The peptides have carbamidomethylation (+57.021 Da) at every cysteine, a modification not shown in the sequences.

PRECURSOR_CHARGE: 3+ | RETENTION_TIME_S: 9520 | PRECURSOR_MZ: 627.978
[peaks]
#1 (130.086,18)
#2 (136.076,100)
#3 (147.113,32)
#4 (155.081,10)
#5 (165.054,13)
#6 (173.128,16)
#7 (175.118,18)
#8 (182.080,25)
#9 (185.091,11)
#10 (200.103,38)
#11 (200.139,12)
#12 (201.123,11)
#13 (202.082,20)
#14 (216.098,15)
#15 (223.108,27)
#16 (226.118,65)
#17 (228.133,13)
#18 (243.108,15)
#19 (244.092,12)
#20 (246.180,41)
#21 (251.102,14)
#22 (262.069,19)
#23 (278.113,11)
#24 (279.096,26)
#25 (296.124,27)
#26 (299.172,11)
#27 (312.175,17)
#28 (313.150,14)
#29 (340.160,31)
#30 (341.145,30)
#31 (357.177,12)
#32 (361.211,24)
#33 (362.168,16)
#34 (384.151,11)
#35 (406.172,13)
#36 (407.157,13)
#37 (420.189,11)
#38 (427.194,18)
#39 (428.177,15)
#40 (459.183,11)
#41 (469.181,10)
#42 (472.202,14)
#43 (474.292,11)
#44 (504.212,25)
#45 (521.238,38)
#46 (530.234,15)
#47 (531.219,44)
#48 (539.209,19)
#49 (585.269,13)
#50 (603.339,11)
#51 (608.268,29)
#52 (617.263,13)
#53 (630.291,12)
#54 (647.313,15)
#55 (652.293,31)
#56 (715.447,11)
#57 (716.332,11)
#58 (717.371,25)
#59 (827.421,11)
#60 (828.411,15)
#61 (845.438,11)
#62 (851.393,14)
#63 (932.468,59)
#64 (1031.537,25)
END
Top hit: YSSSNIAQVSQNEIDVK, 0.99
Chemical formula: C79H128N22O31 | Bond coverage: 12 of 16 | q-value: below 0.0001 | Protein: HP domain-containing protein (TRIADDRAFT_29447, B3S5C6) | Residues: 352-368
Explained peaks:
imm. Y	136.076
y8	932.468
y2	246.180
y1	147.113
b6	652.293
a2	223.108
y6	717.371
y9	1031.537
y3	361.211
b5	539.209
y1-NH3	130.086
y7-NH3	828.411
NEID internal	472.202
b2	251.102
b8	851.393
b4-H2O	407.157
NEI internal	357.177
y7	845.438
y7-H2O	827.421
y5	603.339
SQNE internal	459.183
y4	474.292
NIA internal	299.172

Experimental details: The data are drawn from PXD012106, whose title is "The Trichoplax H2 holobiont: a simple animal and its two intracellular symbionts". organism=Trichoplax sp. H2. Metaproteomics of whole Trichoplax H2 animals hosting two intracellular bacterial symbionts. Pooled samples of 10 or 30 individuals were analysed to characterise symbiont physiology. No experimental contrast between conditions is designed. Sample details: material: whole animals. Protease for the digest: trypsin. Setup: Q Exactive, HCD.